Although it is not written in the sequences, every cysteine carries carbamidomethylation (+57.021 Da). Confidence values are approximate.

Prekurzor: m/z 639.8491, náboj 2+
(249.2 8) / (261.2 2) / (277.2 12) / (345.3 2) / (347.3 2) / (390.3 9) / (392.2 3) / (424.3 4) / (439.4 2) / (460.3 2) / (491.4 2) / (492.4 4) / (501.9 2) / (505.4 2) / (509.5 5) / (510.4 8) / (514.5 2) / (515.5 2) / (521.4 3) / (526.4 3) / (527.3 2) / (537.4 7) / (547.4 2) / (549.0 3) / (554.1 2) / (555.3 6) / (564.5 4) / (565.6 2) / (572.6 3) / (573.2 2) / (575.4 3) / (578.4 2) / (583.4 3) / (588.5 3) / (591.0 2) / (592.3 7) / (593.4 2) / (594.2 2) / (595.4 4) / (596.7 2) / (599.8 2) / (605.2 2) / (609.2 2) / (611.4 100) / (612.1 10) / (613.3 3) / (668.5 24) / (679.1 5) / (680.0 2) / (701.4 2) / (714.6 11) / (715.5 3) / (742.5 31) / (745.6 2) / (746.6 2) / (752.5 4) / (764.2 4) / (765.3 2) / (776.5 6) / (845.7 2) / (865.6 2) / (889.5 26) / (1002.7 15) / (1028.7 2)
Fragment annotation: 514.5 y4; 611.4 y5; 742.5 y6; 889.5 y7; 1002.7 y8; 501.9 y8^2; 583.4 y9^2; 277.2 b2; 390.3 b3; 537.4 b4; 668.5 b5; 249.2 a2; 509.5 a4
Top hit: LYLFMPPLER
P(correct): 99%
Also possible: -
Molecular formula: C62H95N13O14S
Error: -0.4 ppm
Share of listed intensity explained: 61%
Bond coverage: 6 of 9
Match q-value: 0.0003
Measured neutral mass: 1277.684 Da

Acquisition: Cleavage enzyme: trypsin. MS2 resolution: low (0.5 m/z tolerance).